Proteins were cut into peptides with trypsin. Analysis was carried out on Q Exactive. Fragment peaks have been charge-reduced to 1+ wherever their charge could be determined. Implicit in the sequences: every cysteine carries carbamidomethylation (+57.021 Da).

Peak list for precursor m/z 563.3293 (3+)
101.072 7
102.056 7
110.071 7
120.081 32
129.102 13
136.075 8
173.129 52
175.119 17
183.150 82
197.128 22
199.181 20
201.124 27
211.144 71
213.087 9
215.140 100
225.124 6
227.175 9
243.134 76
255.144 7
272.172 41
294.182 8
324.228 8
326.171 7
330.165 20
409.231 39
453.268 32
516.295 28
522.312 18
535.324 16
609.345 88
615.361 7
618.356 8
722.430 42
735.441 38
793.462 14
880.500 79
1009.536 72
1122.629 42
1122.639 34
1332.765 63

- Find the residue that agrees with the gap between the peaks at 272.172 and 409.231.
  The spacing of 137.059 matches histidine (H), whose residue mass is 137.059.

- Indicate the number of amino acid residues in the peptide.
  It contains 15 residues.

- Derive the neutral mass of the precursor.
  Taking the proton mass 1.00728 off the m/z and then multiplying by 3 gives 1686.966 Da.

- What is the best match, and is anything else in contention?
  ELLPLLESAISLHPR
Estimated probability: 99%

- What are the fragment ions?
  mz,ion
102.056,a1
110.071,Imm-H
173.129,internal IS-CO
175.119,y1
183.150,internal LP-CO
199.181,internal LL-CO
201.124,internal IS
211.144,internal LP
215.140,a2
225.124,b2-H2O
227.175,internal LL
243.134,b2
255.144,y2-NH3
272.172,y2
324.228,internal LLP
330.165,internal LES
409.231,y3
453.268,b4
522.312,y4
609.345,y5
618.356,y11(2+)
722.430,y6
793.462,y7
880.500,y8
1009.536,y9
1122.629,y10
1332.765,y12

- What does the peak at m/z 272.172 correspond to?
  m/z 272.172 is identified as y2, representing the last 2 residues (PR), charge 1+.

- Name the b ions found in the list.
  b2 and b4.

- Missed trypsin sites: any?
  Missed sites: 0.